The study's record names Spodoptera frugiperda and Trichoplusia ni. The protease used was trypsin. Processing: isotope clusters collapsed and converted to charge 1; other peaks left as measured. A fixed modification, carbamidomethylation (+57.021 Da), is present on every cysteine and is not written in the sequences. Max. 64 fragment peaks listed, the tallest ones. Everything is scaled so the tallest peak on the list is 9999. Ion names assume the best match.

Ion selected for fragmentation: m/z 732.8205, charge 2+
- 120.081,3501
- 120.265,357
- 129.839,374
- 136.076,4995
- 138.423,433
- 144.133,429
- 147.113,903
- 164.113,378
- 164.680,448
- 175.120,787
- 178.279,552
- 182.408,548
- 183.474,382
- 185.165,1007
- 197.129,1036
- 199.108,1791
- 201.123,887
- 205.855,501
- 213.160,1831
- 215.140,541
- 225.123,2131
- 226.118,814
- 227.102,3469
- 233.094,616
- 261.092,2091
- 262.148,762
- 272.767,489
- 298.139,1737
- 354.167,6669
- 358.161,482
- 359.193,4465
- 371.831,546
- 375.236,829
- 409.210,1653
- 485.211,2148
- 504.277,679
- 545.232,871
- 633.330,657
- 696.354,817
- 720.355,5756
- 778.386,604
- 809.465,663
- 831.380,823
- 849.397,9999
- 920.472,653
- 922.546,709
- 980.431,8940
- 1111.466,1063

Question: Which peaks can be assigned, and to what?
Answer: y1 at 175.120, a2 at 197.129, internal-LS at 201.123, b2 at 225.123, internal-EM-CO at 233.094, internal-EM at 261.092, y2 at 262.148, b3 at 354.167, y3 at 375.236, b4 at 485.211, y4 at 504.277, y5 at 633.330, y6 at 720.355, y7-H2O at 831.380, y7 at 849.397, y8 at 980.431, y9 at 1111.466

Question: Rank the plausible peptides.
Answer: (-17.03)-QIEMMESEELSR
Confidence: almost certain, 99%
Lower-ranked matches: none

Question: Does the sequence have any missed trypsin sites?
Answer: Count: 0.

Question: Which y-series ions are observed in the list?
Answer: y1, y2, y3, y4, y5, y6, y7, y8 and y9.